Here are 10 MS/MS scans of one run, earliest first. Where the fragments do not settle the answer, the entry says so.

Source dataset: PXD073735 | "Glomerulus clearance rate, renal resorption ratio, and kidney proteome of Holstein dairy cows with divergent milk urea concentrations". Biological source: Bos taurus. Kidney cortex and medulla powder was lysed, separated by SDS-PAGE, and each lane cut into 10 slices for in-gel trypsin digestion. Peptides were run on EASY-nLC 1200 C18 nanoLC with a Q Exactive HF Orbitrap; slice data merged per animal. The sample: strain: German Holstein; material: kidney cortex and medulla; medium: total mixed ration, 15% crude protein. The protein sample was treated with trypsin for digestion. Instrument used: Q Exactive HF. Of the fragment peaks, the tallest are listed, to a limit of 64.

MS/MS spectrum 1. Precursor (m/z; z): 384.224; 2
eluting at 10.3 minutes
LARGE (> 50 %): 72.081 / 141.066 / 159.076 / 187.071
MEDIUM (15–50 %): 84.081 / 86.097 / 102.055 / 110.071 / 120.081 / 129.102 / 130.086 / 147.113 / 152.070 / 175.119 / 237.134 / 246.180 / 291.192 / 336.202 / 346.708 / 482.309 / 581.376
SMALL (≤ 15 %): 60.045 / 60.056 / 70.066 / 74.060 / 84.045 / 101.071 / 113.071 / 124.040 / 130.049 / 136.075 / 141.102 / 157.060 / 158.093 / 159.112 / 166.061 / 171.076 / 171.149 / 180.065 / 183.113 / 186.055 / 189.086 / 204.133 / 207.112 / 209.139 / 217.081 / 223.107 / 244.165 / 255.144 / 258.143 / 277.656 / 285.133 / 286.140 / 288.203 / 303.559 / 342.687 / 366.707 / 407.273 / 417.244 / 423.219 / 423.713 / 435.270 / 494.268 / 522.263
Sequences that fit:
1. GEVVHVK (confidence 0.70)
Measured neutral mass: 766.433 Da
Peak assignments:
Imm-V: 72.081
Imm-E-H2O: 84.045
Imm-K-NH3: 84.081
Imm-E: 102.055
Imm-H: 110.071
y1-H2O: 129.102
y1-NH3: 130.086
y1: 147.113
a2: 159.076
b2: 187.071
int. VH-CO: 209.139
int. VH: 237.134
y2: 246.180
a3: 258.143
b3: 286.140
y5(2+): 291.192
int. VVH: 336.202
y6-H2O(2+): 346.708
int. VVHV: 435.270
y4: 482.309
a5: 494.268
b5: 522.263
y5: 581.376

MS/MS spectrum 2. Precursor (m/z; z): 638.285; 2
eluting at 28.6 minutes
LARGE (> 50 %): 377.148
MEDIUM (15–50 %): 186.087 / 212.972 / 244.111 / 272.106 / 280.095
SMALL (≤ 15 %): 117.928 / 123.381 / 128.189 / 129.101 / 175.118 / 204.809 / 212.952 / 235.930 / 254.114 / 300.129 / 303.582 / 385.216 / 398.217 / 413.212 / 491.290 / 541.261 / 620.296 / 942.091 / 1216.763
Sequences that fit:
1. NANIAGAASEPC[+71.0371]S (confidence 0.90)
Theoretical neutral mass: 1274.5561 Da
Matched intensity: 57%
Bonds covered: 5 of 12
From protein: 5'-deoxynucleotidase HDDC2 (HDDC2, Q0P565)
Measured neutral mass: 1274.555 Da
Peak assignments:
b2: 186.087
int. PC[+71.0371]-CO: 244.111
int. PC[+71.0371]: 272.106
y2: 280.095
b3: 300.129
y3: 377.148
a4: 385.216
b4: 413.212

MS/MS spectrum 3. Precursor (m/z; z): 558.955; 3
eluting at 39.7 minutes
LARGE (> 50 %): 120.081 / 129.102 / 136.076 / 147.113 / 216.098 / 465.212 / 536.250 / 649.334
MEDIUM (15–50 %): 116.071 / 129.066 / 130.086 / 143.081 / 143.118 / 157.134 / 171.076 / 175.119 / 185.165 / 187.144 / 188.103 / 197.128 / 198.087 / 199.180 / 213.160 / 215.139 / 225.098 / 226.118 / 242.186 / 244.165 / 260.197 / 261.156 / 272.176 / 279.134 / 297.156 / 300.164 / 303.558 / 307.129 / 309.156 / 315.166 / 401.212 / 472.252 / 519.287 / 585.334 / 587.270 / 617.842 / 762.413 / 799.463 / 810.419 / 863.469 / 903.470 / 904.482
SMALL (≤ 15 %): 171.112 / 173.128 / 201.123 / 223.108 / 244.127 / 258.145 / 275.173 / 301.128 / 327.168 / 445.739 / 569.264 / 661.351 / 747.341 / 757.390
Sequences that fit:
1. NTVANSPQTLLAGM[+15.9949]NK (confidence 0.99)
Theoretical neutral mass: 1673.8407 Da
Matched intensity: 47%
Bonds covered: 9 of 15
From protein: ATP-binding cassette sub-family E member 1 (ABCE1, A4IFE6)
Measured neutral mass: 1673.843 Da
Peak assignments:
y1-H2O: 129.102
y1-NH3: 130.086
y1: 147.113
a2: 188.103
b2-H2O: 198.087
b2: 216.098
y2-NH3: 244.127
y2: 261.156
b3-H2O: 297.156
int. PQT-H2O: 309.156
b3: 315.166
int. PQT: 327.168
y4-CH4SO: 401.212
y4: 465.212
y5-CH4SO: 472.252
y5: 536.250
b6-H2O: 569.264
y6-CH4SO: 585.334
y6: 649.334
y7: 762.413
y8-CH4SO: 799.463
y8: 863.469

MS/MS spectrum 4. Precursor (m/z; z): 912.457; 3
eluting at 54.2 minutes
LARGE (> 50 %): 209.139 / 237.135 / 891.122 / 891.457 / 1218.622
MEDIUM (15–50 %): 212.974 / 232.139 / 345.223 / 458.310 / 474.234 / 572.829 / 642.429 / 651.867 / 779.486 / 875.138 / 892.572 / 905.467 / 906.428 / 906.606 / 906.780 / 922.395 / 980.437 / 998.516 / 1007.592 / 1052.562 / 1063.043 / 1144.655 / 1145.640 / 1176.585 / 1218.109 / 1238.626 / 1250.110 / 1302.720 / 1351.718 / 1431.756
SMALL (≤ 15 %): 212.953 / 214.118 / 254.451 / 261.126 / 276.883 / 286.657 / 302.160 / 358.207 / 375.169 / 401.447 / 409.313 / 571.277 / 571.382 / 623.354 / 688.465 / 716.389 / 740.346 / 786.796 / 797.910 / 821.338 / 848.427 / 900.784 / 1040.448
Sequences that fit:
1. HVM[+15.9949]NLESVNTYEGTHDIHALILGR (confidence 0.99)
Theoretical neutral mass: 2734.3497 Da
Matched intensity: 69%
Bonds covered: 18 of 23
From protein: Glutaryl-CoA dehydrogenase, mitochondrial (GCDH, Q2KHZ9)
Measured neutral mass: 2734.349 Da
Peak assignments:
a2: 209.139
int. VN: 214.118
y2: 232.139
b2: 237.135
y3: 345.223
int. M[+15.9949]NL: 375.169
y4: 458.310
int. VM[+15.9949]NL: 474.234
b10(2+): 571.277
y5: 571.382
y10(2+): 572.829
y11(2+): 623.354
y6: 642.429
y12(2+): 651.867
y13(2+): 716.389
b6: 740.346
y7: 779.486
y14(2+): 797.910
prec-CH4SO(3+): 891.122
prec-CH4SO(3+)+i: 891.457
y8: 892.572
y16(2+): 905.467
prec-NH3(3+): 906.780
b16(2+): 922.395
y18(2+): 998.516
y9: 1007.592
y19(2+): 1063.043
y10: 1144.655
y21(2+): 1176.585
y22-CH4SO(2+): 1218.109
y22(2+): 1250.110
y12: 1302.720
y13: 1431.756

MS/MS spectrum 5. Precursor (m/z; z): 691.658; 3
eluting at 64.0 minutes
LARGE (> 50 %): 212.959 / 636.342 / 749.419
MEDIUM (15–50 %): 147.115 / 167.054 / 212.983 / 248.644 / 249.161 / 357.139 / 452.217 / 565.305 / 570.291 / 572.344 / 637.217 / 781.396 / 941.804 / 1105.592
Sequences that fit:
1. ADC[+71.0371]TITM[+15.9949]ADSDLLALM[+15.9949]TGK (confidence 0.90)
Theoretical neutral mass: 2071.9476 Da
Matched intensity: 45%
Bonds covered: 5 of 18
From protein: Sterol carrier protein 2 (SCP2, P07857)
Measured neutral mass: 2071.952 Da
Peak assignments:
y1: 147.115
y4: 452.217
y5: 565.305
y6-CH4SO: 572.344
y6: 636.342
y7: 749.419

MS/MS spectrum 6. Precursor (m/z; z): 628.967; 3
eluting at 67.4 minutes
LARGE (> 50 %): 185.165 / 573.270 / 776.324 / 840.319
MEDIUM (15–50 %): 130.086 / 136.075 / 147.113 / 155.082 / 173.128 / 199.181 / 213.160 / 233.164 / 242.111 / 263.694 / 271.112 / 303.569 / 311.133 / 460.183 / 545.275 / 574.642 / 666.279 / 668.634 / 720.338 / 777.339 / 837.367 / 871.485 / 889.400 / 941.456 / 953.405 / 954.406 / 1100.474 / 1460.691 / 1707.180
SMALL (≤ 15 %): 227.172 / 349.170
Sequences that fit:
1. VLPGSSMLFLC[+71.0371]DM[+15.9949]QEK (confidence 0.90)
Theoretical neutral mass: 1883.8831 Da
Matched intensity: 56%
Bonds covered: 6 of 15
From protein: Isochorismatase domain-containing protein 2 (ISOC2, Q32KX0)
Measured neutral mass: 1883.879 Da
Peak assignments:
y1-NH3: 130.086
y1: 147.113
a2: 185.165
b2: 213.160
int. PGS: 242.111
int. PGSSM: 460.183
int. PGSSML: 573.270
y5: 666.279
y6-CH4SO: 776.324
y6: 840.319
y7: 953.405
y7+i: 954.406
y8: 1100.474

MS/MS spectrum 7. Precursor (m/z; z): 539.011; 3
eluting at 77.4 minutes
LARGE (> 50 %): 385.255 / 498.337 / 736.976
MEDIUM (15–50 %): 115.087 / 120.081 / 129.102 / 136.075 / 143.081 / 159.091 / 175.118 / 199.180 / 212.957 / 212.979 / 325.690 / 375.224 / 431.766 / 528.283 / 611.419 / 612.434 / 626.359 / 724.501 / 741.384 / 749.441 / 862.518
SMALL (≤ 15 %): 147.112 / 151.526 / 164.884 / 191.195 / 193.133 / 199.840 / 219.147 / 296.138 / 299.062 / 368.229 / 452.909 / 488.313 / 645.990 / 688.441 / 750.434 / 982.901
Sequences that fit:
1. AAPWRPLVLLIPLR (confidence 0.99)
Theoretical neutral mass: 1614.0134 Da
Matched intensity: 53%
Bonds covered: 7 of 13
From protein: Cysteine protease ATG4B (ATG4B, Q6PZ03)
Measured neutral mass: 1614.011 Da
Peak assignments:
a2: 115.087
b2: 143.081
Imm-W: 159.091
y1: 175.118
y3(2+): 193.133
y3-NH3: 368.229
y3: 385.255
y4: 498.337
y5: 611.419
y11(2+): 688.441
y6: 724.501
y12(2+): 736.976
int. PWRPLV: 749.441

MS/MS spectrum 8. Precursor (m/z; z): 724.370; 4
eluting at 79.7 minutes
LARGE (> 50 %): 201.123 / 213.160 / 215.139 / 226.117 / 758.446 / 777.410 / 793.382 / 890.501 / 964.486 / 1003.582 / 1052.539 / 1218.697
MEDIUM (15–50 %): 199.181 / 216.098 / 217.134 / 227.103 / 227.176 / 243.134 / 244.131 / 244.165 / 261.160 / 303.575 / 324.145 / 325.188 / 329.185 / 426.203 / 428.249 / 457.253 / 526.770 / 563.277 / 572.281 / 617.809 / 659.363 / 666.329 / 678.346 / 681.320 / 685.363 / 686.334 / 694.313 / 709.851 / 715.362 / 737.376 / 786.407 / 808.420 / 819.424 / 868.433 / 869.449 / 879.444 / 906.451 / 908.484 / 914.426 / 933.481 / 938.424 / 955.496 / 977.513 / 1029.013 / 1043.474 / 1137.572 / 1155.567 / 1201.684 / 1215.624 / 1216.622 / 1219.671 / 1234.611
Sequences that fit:
1. TVLELM[+15.9949]NPEAQLPQVYPFAADLYQK (confidence 0.90)
Theoretical neutral mass: 2893.4572 Da
Matched intensity: 15%
Bonds covered: 6 of 24
From protein: Ras GTPase-activating-like protein IQGAP1 (IQGAP1, A0A3Q1MIB0)
Measured neutral mass: 2893.451 Da
Peak assignments:
b2: 201.123
y9(2+): 526.770
b6-H2O: 685.363
y6: 737.376
y7: 808.420
y8: 955.496
y9: 1052.539
y10: 1215.624
y10+i: 1216.622

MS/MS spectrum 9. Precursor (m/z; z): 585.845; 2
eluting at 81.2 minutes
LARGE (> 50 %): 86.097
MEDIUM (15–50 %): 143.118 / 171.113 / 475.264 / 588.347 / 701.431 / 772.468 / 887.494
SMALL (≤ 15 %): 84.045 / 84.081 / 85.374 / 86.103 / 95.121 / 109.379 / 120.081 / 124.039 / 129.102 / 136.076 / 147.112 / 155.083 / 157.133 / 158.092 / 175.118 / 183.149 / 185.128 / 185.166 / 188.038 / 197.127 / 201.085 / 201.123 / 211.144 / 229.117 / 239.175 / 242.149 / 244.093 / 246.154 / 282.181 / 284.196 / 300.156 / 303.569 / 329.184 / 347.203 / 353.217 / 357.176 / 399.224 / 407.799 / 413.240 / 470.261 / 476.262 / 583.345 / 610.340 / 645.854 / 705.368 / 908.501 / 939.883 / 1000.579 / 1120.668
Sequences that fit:
1. GLLDALLQTAR (confidence 0.99)
Theoretical neutral mass: 1169.6768 Da
Matched intensity: 75%
Bonds covered: 9 of 10
From protein: Solute carrier family 25 member 35 (SLC25A35, Q58DS3)
Measured neutral mass: 1169.675 Da
Peak assignments:
Imm-Q-NH3: 84.045
Imm-L/I: 86.097
a2: 143.118
int. AL-CO: 157.133
y1-NH3: 158.092
b2: 171.113
y1: 175.118
int. AL: 185.128
int. LD-CO: 201.123
int. LD: 229.117
int. LQ: 242.149
y2: 246.154
b3: 284.196
int. LDA: 300.156
y3: 347.203
b4: 399.224
int. LLDA: 413.240
b5: 470.261
y4: 475.264
b6: 583.345
y5: 588.347
y6: 701.431
y7: 772.468
y8: 887.494
b9-NH3: 908.501
y9: 1000.579

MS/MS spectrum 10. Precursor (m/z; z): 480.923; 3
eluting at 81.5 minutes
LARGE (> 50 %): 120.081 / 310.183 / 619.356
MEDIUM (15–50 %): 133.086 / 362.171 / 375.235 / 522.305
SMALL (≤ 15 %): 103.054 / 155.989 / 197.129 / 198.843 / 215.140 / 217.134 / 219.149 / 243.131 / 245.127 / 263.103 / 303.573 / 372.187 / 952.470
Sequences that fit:
1. EIFVDFAPFLSR (confidence 0.90)
Theoretical neutral mass: 1439.7449 Da
Matched intensity: 81%
Bonds covered: 5 of 11
Measured neutral mass: 1439.747 Da
Peak assignments:
Imm-F: 120.081
a2: 215.140
b2: 243.131
y2-NH3: 245.127
int. DF: 263.103
y5(2+): 310.183
int. FVD: 362.171
b3-H2O: 372.187
y3: 375.235
y4: 522.305
y5: 619.356
y8: 952.470